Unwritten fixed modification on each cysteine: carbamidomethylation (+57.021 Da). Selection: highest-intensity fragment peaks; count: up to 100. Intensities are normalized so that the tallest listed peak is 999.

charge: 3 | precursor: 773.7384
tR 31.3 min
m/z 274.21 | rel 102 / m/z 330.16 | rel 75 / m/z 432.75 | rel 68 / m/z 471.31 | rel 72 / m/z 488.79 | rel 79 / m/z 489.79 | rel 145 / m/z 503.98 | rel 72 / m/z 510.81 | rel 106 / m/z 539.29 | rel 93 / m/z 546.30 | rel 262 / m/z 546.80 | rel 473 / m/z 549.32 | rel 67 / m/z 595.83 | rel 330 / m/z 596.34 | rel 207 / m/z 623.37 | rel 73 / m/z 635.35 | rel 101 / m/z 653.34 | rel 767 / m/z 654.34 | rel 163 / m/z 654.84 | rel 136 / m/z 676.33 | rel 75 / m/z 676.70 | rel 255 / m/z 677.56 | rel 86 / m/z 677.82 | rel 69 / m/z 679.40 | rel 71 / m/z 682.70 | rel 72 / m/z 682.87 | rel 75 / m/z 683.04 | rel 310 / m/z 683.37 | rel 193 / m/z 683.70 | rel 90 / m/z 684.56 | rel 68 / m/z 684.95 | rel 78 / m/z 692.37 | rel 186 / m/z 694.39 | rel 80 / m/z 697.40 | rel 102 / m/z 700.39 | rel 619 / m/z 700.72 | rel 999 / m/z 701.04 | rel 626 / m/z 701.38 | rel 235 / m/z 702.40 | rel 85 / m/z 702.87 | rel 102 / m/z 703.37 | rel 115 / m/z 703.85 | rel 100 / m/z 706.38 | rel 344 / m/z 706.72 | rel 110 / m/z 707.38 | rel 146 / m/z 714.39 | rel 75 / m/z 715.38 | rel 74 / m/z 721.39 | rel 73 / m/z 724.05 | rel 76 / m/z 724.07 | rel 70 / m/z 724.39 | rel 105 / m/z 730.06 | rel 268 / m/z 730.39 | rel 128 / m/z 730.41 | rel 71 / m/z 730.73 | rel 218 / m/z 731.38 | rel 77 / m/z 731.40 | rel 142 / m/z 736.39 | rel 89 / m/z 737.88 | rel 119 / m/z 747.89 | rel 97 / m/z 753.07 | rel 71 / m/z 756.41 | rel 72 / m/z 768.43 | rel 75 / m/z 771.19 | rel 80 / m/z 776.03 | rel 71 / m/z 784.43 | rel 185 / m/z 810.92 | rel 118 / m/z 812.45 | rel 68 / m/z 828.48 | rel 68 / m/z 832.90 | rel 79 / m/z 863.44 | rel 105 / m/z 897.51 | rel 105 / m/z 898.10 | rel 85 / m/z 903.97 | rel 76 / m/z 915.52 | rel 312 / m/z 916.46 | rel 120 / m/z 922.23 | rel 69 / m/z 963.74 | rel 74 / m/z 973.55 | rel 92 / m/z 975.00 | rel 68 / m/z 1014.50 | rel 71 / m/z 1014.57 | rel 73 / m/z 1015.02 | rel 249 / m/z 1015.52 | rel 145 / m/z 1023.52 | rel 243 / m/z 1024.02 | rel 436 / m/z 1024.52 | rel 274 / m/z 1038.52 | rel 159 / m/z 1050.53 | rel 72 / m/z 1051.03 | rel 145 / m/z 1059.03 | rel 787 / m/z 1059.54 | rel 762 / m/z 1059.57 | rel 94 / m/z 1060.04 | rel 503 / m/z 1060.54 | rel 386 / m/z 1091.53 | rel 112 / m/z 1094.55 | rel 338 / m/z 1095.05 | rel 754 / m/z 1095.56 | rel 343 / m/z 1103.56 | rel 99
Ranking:
* IQEQHVQIDVDVSKPDLTAAL (90%)
Chemical formula: C101H167N27O35; Error: -7.9 ppm; Matched intensity: 30%; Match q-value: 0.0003; Protein match: Vimentin (VIM, P08670); Precursor neutral mass: 2318.193 Da
Explained peaks: 274.21 [y3], 595.83 [b10++], 653.34 [b11++], 683.04 [b18+++], 700.72 [y7], 702.87 [b12++], 736.39 [y20+++], 828.48 [y8], 863.44 [b7], 915.52 [y9], 916.46 [y9 M+1], 1024.02 [b18++], 1059.03 [b19++], 1091.53 [b9], 1095.05 [b20++], 1103.56 [y20++]

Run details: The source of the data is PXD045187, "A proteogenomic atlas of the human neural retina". Organism: Homo sapiens. Sample details: material: neural retina; clinical group: healthy (no visual impairment). The protease used was chymotrypsin. The peptides were measured on timsTOF Pro 2. Fragment m/z values are accurate only to about 0.5.